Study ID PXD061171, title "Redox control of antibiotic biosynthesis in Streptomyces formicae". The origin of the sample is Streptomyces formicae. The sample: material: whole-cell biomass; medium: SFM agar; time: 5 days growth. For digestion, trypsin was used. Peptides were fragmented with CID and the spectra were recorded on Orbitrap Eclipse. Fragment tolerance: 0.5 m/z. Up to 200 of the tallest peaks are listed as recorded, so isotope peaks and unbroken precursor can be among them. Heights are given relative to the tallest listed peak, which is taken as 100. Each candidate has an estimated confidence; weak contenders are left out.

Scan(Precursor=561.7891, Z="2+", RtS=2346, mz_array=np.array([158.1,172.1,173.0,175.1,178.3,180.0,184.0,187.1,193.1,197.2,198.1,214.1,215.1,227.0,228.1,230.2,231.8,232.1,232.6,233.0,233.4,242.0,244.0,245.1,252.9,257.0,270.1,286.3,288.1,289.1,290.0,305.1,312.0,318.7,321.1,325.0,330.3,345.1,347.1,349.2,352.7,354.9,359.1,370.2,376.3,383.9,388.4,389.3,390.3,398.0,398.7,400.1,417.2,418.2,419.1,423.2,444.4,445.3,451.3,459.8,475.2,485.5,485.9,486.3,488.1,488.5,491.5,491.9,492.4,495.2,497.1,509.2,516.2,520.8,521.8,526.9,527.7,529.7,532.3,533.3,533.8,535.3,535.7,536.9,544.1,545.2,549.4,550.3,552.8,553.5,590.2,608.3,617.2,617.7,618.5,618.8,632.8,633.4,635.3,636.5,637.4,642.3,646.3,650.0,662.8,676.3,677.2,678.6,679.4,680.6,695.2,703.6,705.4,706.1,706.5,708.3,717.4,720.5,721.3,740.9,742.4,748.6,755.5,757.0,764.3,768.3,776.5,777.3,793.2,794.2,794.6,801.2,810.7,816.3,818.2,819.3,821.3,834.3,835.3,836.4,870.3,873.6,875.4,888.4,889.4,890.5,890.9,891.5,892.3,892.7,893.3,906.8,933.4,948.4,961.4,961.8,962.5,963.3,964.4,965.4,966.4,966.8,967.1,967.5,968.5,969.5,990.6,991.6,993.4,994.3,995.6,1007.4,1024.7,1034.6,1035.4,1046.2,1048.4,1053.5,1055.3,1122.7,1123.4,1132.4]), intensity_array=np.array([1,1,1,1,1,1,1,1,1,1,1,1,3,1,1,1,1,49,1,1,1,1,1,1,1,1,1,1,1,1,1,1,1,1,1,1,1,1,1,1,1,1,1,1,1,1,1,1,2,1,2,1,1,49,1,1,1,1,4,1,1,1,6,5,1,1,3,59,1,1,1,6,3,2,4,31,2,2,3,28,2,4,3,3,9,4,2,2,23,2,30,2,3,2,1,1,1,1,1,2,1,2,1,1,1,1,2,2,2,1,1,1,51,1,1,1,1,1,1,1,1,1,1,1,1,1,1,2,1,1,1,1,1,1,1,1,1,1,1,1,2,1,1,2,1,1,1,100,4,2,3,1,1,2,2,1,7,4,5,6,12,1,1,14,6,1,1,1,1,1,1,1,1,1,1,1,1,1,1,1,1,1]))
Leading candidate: [TMTpro]-IDGDADGR - secure
Chemical formula: C39[13C]7H76N12[15N]2O18; Mass error: -0.1 ppm; Intensity explained: 52%; Source protein: Xaa-Pro dipeptidyl-peptidase C-terminal domain-containing protein (KY5_7108, A0A291QKT7); Species: Streptomyces formicae; Observed mass: 1121.564 Da
Ion assignments:
y2: 232.1
y4: 418.2
y6: 590.2
b6: 891.5
b7: 948.4
y2-NH3: 215.1
y5-NH3: 516.2
a1: 390.3
b2 or y5: 533.3
y7 or b4: 705.4
parent-H2O++: 552.8
y4 iso1: 419.1
b6 iso1: 892.3